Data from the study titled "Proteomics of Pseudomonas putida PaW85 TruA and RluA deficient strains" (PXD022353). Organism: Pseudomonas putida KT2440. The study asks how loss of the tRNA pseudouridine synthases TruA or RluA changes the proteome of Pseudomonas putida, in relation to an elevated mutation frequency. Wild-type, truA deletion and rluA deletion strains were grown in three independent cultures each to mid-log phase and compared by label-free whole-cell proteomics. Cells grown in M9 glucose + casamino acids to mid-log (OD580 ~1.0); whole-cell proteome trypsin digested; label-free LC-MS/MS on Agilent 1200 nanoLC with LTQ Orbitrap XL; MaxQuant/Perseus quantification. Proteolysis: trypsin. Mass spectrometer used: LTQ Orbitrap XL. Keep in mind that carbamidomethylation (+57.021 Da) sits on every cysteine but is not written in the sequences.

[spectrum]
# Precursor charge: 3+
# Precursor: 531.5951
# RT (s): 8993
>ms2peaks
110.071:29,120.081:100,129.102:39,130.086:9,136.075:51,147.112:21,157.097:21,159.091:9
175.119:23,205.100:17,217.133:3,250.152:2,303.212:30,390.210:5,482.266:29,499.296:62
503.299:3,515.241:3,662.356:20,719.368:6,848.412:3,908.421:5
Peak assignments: [(175.119, "y(1)"), (499.296, "y(4)"), (250.152, "y(4)²⁺"), (662.356, "y(5)"), (908.421, "y(7)"), (515.241, "b(6)"), (482.266, "y(4)-NH3"), (129.102, "internal-GV-CO"), (157.097, "internal-GV"), (136.075, "imm Y")]
Call: SEAGVAVADMYPNLR
Reliability: high, 90%
Alternative assignments: none in contention
Formula: C68H109N19O23S
Precursor mass error: -1.9 ppm
Backbone bonds with an ion: 5 of 14
Protein match: N-acetyl-gamma-glutamyl-phosphate reductase 1 (argC1, Q88QQ6)
Precursor neutral mass: 1591.763 Da